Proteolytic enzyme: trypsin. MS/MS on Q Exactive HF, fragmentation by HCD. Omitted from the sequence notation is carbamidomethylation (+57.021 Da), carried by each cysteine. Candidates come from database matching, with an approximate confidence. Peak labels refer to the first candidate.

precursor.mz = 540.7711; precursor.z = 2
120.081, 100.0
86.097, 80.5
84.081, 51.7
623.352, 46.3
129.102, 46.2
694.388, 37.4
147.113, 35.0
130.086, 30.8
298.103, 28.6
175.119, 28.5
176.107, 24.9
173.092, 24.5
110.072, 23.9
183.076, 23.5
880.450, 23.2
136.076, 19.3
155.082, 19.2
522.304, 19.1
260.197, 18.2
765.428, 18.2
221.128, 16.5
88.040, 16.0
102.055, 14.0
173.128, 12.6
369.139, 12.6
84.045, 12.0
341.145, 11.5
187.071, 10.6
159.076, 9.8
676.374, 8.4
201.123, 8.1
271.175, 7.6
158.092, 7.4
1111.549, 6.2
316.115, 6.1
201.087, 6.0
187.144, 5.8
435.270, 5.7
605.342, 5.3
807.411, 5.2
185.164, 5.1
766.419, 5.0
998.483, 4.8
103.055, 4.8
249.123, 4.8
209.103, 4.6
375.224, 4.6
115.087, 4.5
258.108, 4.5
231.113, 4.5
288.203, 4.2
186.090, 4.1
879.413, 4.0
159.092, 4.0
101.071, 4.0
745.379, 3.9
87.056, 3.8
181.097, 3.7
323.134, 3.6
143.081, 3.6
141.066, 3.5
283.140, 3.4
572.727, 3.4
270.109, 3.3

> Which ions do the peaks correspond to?
immonium E-H2O	84.045
immonium L/I	86.097
immonium D	88.040
a1	102.055
AA-CO internal	115.087
immonium F	120.081
AA internal	143.081
y1-NH3	158.092
AD-CO internal	159.076
a2	173.092
y1	175.119
b2-H2O	183.076
AD internal	187.071
b2	201.087
ADA internal	258.108
y2-NH3	271.175
y2	288.203
b3-H2O	298.103
b3	316.115
b4-H2O	369.139
y3	435.270
y4	522.304
y5-H2O	605.342
y5	623.352
y6-H2O	676.374
y6	694.388
y7	765.428
y8	880.450

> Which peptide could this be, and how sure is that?
EADAATSFLR
Est. probability: 99%

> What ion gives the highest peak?
Peak m/z 120.081 -> immonium F: the immonium ion of phenylalanine.

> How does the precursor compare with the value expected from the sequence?
The deviation from the calculated m/z of 540.7696 is +2.7 ppm.